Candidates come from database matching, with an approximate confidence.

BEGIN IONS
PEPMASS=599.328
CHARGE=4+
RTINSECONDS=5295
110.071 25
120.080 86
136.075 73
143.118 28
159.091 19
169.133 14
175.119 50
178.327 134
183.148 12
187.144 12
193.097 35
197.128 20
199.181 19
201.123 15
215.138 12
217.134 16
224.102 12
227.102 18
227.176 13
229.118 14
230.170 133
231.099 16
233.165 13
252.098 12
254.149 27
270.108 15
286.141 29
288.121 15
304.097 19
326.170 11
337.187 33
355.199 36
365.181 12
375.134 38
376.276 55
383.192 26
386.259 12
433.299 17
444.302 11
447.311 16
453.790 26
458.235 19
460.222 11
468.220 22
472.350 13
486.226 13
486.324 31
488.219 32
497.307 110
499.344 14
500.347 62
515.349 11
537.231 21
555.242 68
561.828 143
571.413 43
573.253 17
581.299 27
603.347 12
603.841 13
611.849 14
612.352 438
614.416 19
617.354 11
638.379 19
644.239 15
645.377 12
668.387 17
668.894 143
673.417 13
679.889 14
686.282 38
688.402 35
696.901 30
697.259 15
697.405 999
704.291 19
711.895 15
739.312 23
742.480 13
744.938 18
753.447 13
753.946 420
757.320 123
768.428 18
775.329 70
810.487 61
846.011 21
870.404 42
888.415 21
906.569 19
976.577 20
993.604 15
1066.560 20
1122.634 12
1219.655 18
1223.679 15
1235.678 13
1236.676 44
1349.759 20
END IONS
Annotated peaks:
* 175.12 = y1
* 906.57 = y5
* 453.79 = y5²⁺
* 993.60 = y6
* 497.31 = y6²⁺
* 561.83 = y7²⁺
* 612.35 = y8²⁺
* 668.89 = y9²⁺
* 697.41 = y10²⁺
* 753.95 = y11²⁺
* 810.49 = y12²⁺
* 846.01 = y13²⁺
* 288.12 = b3
* 573.25 = b6
* 704.29 = b7
* 775.33 = b8
* 888.42 = b9
* 515.35 = y2-NH3
* 614.42 = y3-NH3
* 742.48 = y4-NH3
* 976.58 = y6-NH3
* 603.35 = y8-H2O²⁺
* 603.84 = y8-NH3²⁺
* 688.40 = y10-H2O²⁺
* 744.94 = y11-H2O²⁺
* 270.11 = b3-H2O
* 383.19 = b4-H2O
* 555.24 = b6-H2O
* 686.28 = b7-H2O
* 757.32 = b8-H2O
* 870.40 = b9-H2O
* 187.14 = int TI-CO
* 197.13 = int TI-H2O
* 199.18 = int IL-CO
* 215.14 = int TI
* 227.18 = int IL
* 231.10 = int TE
* 286.14 = int IGD
* 304.10 = int GDM
* 375.13 = int GDMA
* 120.08 = imm F
* 230.17 = whole tag
Proposed peptide: EGTIGDMAILGITESFQVK[TMT6plex]R [almost certain]
Backbone bonds with an ion: 12 of 19
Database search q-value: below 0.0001
Protein: T-complex protein 1 subunit beta (CCT2, P78371)
Observed mass: 2393.283 Da
Stretches of unproven order: E1-T3, I4-D6, F16-K19

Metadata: The biological material was derived from Homo sapiens. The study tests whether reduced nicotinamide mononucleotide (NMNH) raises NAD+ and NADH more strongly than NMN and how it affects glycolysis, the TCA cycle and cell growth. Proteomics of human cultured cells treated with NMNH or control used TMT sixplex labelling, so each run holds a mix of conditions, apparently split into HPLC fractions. Conditions of this sample: material: cultured cells. The sample was digested using trypsin. MS2 spectra: HCD, acquired on Orbitrap Fusion Lumos.